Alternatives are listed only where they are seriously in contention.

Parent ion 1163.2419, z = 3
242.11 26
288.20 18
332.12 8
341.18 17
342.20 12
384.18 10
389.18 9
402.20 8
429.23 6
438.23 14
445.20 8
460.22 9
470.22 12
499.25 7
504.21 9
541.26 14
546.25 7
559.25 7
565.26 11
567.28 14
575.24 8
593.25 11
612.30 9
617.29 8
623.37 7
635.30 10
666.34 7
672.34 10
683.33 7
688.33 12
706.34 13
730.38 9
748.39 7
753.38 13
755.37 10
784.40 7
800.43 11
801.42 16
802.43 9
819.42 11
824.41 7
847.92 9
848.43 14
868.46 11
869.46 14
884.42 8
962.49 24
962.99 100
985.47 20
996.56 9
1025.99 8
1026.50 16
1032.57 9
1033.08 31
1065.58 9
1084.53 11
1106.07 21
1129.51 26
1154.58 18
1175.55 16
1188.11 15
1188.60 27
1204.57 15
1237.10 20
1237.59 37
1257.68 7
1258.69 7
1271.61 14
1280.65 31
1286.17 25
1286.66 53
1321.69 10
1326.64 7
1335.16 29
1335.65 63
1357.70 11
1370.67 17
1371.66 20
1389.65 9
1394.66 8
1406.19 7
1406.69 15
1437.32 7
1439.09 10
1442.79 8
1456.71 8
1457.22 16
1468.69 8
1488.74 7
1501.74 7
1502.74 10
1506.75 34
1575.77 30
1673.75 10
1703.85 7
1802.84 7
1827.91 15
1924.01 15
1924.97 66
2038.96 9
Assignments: 438.23: y3; 567.28: y4; 666.34: y5; 753.38: y6; 884.42: y7; 985.47: y8; 1084.53: y9; 1280.65: y11; 1506.75: y13; 1673.75: y14; 1237.10: y22^2; 1335.16: y24^2; 1370.67: y25^2; 1406.19: y26^2; 1456.71: y27^2; 342.20: b3; 429.23: b4; 748.39: b7; 819.42: b8; 1502.74: b15; 1488.74: y13-H2O; 1575.77: y14-H3PO4; 1703.85: y15-H3PO4; 1188.11: y22-H3PO4^2; 1286.17: y24-H3PO4^2; 1326.64: y24-NH3^2; 1321.69: y25-H3PO4^2; 730.38: b7-H2O; 801.42: b8-H2O; 341.18: internal-TAAP; 559.25: internal-PMSTAA; 802.43: b8-H2O 13C; 1188.60: y22-H3PO4^2 13C; 1237.59: y22^2 13C; 1286.66: y24-H3PO4^2 13C; 1335.65: y24^2 13C; 1406.69: y26^2 13C; 1457.22: y27^2 13C
Sequences that fit:
  ILDSFTAAPVPMSTAALKS(+79.97)PEPVVTMSVEYQK, 99%
Elemental formula: C153H248N35O51PS2
Bond coverage: 18 of 31
Protein's organism: Mus musculus
Observed mass: 3486.704 Da

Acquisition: Taxon: Mus musculus. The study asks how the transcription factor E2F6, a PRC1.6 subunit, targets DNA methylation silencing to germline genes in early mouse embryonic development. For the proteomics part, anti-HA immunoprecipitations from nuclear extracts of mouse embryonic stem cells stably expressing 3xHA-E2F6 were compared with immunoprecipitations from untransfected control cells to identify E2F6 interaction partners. Sample conditions: strain: E14TG2a embryonic stem cells; material: nuclear extract; genotype: control (no tagged E2F6); treatment: anti-HA immunoprecipitation. Run on Q Exactive Plus.